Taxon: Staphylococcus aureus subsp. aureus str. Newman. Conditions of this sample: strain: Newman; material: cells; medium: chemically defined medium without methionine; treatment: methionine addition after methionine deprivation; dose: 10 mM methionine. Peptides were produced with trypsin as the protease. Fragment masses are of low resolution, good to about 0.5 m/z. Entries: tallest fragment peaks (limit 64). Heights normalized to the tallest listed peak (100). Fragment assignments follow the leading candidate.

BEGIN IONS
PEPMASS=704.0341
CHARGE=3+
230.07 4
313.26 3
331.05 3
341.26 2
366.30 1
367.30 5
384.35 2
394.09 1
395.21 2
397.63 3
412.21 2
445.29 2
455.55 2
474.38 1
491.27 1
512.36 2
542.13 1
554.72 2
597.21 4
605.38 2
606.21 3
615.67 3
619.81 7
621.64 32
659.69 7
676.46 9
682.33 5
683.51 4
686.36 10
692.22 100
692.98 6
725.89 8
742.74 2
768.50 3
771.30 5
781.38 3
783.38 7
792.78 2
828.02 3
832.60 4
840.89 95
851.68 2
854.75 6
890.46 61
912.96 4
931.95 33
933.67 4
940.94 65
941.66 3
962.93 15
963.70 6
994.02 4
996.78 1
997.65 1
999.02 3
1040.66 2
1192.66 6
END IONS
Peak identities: 619.81 is y(10)^2+, 676.46 is y(11)^2+ +I, 725.89 is y(12)^2+ +V, 840.89 is y(14)^2+ +DD, 890.46 is y(15)^2+ +V, 940.94 is y(16)^2+ +T, 230.07 is b(2) +DN, 331.05 is b(3) +T, 931.95 is y(16)-18^2+, 313.26 is b(3)-18, 412.21 is b(4)-18, 912.96 is b(16)-18^2+
Interpretation: DNTVDDVIELSDK[Label:13C(6)15N(2)]LYNLK[Label:13C(6)15N(2)]
Reliability: 99%
PTMs: a heavy SILAC label on K13 and a heavy SILAC label on K18 | Error: -0.4 ppm | Intensity explained: 51% | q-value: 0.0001 | Precursor neutral mass: 2109.080 Da | Stretches of unproven order: D1-N2, E9-K18